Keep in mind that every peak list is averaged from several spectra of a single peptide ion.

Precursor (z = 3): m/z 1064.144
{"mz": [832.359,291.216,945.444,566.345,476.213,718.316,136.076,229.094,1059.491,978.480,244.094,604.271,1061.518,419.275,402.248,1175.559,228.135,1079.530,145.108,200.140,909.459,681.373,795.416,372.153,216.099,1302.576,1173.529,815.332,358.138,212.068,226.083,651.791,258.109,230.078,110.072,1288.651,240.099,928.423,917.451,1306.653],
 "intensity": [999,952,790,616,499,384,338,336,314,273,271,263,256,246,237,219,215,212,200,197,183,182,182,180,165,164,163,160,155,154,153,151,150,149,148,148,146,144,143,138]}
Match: [iTRAQ4plex]-SEDQNNINNEQENILNTS[Phospho]NNDFQK[iTRAQ4plex] (fairly confident)
Chemical formula: C121[13C]6H201N38[15N]2O54P | Calculated mass: 3189.4091 Da | Matched intensity: 86% | Backbone bonds with an ion: 14 of 23
Identified fragments:
y1 291.216
y2 419.275
y3 566.345
y4 681.373
y5 795.416
y6 909.459
b3 476.213
b4 604.271
b5 718.316
b6 832.359
b7 945.444
b8 1059.491
b9 1173.529
b10 1302.576
y2-NH3 402.248
y7-H3PO4 978.480
y8-H3PO4 1079.530
y10-H3PO4 1306.653
b6-NH3 815.332
b7-NH3 928.423
a7 917.451
internal-NI-CO 200.140
internal-NT 216.099
internal-NI 228.135
internal-NN 229.094
internal-ND 230.078
internal-EQ-H2O 240.099
internal-DQ 244.094
internal-EQ 258.109
internal-DQN 358.138
internal-NEQ 372.153
whole tag 145.108

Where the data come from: Sample from Plasmodium falciparum. How were the ions fragmented? By HCD.